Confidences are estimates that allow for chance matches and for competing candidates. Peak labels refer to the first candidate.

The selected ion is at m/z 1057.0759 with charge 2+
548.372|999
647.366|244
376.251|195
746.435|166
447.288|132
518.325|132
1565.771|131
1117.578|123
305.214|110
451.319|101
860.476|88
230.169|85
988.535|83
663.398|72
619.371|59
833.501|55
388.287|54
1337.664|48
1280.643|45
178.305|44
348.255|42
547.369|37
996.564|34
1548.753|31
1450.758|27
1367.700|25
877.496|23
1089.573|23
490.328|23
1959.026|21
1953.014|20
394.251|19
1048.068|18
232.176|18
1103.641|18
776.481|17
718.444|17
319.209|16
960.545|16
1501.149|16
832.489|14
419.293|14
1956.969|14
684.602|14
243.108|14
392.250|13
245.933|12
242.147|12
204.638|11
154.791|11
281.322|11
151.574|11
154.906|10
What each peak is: 451.319: y1 +K(+304.21) | 548.372: y2 +P | 663.398: y3 +D | 776.481: y4 +L | 833.501: y5 +G | 996.564: y6 +Y | 1367.700: y9 +NQE | 376.251: b1 +(+304.21)-A | 447.288: b2 +A | 518.325: b3 +A | 647.366: b4 +E | 746.435: b5 +V | 860.476: b6 +N | 988.535: b7 +Q | 1117.578: b8 +E | 1280.643: b9 +Y | 1337.664: b10 +G | 1450.758: b11 +L | 1565.771: b12 +D | 1548.753: b12-NH3 | 348.255: a1 | 419.293: a2 | 490.328: a3 | 619.371: a4 | 718.444: a5 | 960.545: a7 | 1048.068: p-H2O²⁺ | 243.108: int NQ | 305.214: tag ion
Possible sequences: {"(+304.21)-AAAEVNQEYGLDPK(+304.21)": 0.99}
Modifications: a TMTpro tag on the N-terminus and a TMTpro tag on K14 | Calculated monoisotopic mass: 2112.1348 Da | Precursor error: +1.1 ppm | Bond coverage: 13 of 13 | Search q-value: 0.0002 | Protein: Fumarate hydratase, mitochondrial (Fh, P97807) | Location: 99-112 | Species: Mus musculus | Observed mass: 2112.137 Da | Order taken from the database: none

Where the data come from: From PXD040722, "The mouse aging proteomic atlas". Sample source (organism): Mus musculus. Sample details: strain: C57BL/6J; genotype: wild type; mixed in run: ages 6, 15, 24 and 30 months. Enzymatic digestion was performed using trypsin. Mass spectrometer: Orbitrap Fusion Lumos.